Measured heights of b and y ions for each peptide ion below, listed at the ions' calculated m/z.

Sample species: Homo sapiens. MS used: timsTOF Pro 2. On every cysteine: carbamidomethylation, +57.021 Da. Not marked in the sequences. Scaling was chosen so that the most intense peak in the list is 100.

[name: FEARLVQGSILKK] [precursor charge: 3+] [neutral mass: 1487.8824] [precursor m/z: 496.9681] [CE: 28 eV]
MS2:
275.208: I = 36 y2
277.118: I = 36 b2
294.708: I = 52 y5^2
388.292: I = 96 y3
422.737: I = 33 b7^2
451.248: I = 48 b8^2
501.376: I = 37 y4
504.257: I = 47 b4
571.374: I = 52 y10^2
588.408: I = 53 y5
606.893: I = 96 y11^2
617.341: I = 35 b5
645.429: I = 62 y6
671.414: I = 100 y12^2
671.896: I = 52 b12^2
716.409: I = 28 b6
773.488: I = 41 y7
844.468: I = 25 b7
872.556: I = 20 y8
901.489: I = 50 b8
988.521: I = 23 b9
1101.605: I = 24 b10
1214.689: I = 36 b11
//

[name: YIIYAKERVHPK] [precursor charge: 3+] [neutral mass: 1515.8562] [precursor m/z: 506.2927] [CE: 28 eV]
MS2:
244.166: I = 4 y2
277.155: I = 5 b2
381.224: I = 5 y3
390.239: I = 6 b3
447.269: I = 8 y7^2
480.293: I = 4 y4
482.788: I = 17 y8^2
564.320: I = 40 y9^2
568.827: I = 7 b9^2
620.862: I = 100 y10^2
624.339: I = 8 b5
636.394: I = 6 y5
637.356: I = 13 b10^2
677.404: I = 43 y11^2
765.437: I = 9 y6
893.532: I = 7 y7
964.569: I = 4 y8
1127.632: I = 5 y9
1136.646: I = 3 b9
//

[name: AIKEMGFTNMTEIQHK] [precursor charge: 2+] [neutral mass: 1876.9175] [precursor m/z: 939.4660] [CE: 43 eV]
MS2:
442.266: I = 94 b4
525.314: I = 94 y4
573.307: I = 60 b5
630.328: I = 83 b6
654.357: I = 91 y5
755.405: I = 100 y6
777.396: I = 45 b7
878.444: I = 65 b8
886.445: I = 20 y7
992.487: I = 72 b9
1000.488: I = 73 y8
1101.536: I = 80 y9
1123.527: I = 20 b10
1248.604: I = 16 y10
1305.626: I = 55 y11
1436.666: I = 16 y12
//

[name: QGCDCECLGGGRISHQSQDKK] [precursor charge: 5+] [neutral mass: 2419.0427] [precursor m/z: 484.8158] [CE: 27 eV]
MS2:
275.208: I = 100 y2
390.235: I = 92 y3
461.145: I = 51 b4
479.241: I = 80 y8^2
518.293: I = 82 y4
605.325: I = 38 y5
621.176: I = 54 b5
670.855: I = 60 y12^2
699.366: I = 60 y13^2
733.384: I = 100 y6
750.218: I = 35 b6
//

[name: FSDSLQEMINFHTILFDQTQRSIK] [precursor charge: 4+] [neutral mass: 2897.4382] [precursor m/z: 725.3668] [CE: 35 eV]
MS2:
235.108: I = 34 b2
350.135: I = 74 b3
437.167: I = 78 b4
550.251: I = 64 b5
631.389: I = 51 y5
678.309: I = 30 b6
725.327: I = 7 b12^2
732.436: I = 86 y6
793.936: I = 61 y13^2
807.352: I = 65 b7
860.495: I = 54 y7
867.470: I = 55 y14^2
888.935: I = 100 b15^2
924.492: I = 67 y15^2
938.392: I = 68 b8
975.522: I = 86 y8
981.034: I = 48 y16^2
1046.554: I = 93 y17^2
1111.075: I = 83 y18^2
1122.590: I = 63 y9
1175.105: I = 48 y19^2
1231.647: I = 44 y20^2
1348.758: I = 61 y11
1449.806: I = 45 y12
//

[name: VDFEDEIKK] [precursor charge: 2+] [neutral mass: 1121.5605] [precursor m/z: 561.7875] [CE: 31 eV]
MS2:
275.208: I = 31 y2
362.171: I = 52 b3
388.292: I = 45 y3
491.214: I = 38 b4
517.334: I = 49 y4
632.361: I = 40 y5
735.283: I = 26 b6
761.404: I = 92 y6
908.472: I = 65 y7
976.462: I = 37 b8
1023.499: I = 100 y8
//

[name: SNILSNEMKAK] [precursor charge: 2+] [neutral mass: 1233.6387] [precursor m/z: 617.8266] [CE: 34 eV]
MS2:
218.150: I = 55 y2
315.166: I = 56 b3
346.245: I = 49 y3
428.250: I = 62 b4
515.282: I = 20 b5
606.328: I = 28 y5
720.371: I = 72 y6
807.403: I = 71 y7
920.487: I = 100 y8
1033.571: I = 99 y9
1088.541: I = 56 b10
//

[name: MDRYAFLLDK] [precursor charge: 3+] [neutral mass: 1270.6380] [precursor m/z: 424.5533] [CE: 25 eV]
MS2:
244.658: I = 66 y4^2
262.140: I = 74 y2
375.224: I = 60 y3
403.176: I = 56 b3
488.308: I = 100 y4
563.273: I = 69 b9^2
566.239: I = 65 b4
570.806: I = 55 y9^2
635.376: I = 53 y5
637.276: I = 84 b5
706.413: I = 44 y6
784.345: I = 42 b6
897.429: I = 52 b7
//

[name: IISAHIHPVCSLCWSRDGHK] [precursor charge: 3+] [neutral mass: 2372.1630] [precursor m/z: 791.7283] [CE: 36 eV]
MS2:
341.193: I = 64 y3
484.787: I = 90 b9^2
635.388: I = 53 b6
703.309: I = 78 y11^2
772.446: I = 83 b7
801.369: I = 100 y13^2
869.899: I = 70 y14^2
885.433: I = 43 y7
968.568: I = 80 b9
994.970: I = 89 y16^2
1016.996: I = 86 b17^2
1045.507: I = 15 b18^2
1074.005: I = 57 y18^2
1405.610: I = 28 y11
//

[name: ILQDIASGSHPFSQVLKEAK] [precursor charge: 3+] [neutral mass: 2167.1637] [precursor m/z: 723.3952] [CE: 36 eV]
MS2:
227.175: I = 18 b2
294.689: I = 54 y5^2
347.193: I = 18 y3
355.234: I = 23 b3
470.261: I = 42 b4
475.287: I = 21 y4
573.830: I = 35 y10^2
583.345: I = 32 b5
588.372: I = 17 y5
642.359: I = 7 y11^2
677.344: I = 2 b13^2
687.440: I = 18 y6
714.386: I = 23 y13^2
741.373: I = 31 b14^2
741.414: I = 38 b7
757.902: I = 47 y14^2
793.420: I = 100 y15^2
798.436: I = 35 b8
815.499: I = 15 y7
847.449: I = 9 b16^2
849.962: I = 44 y16^2
902.531: I = 16 y8
907.476: I = 54 y17^2
911.497: I = 18 b17^2
971.505: I = 61 y18^2
976.018: I = 40 b18^2
1022.527: I = 19 b10
1028.047: I = 42 y19^2
1049.599: I = 27 y9
1119.579: I = 22 b11
1146.652: I = 20 y10
1283.711: I = 12 y11
//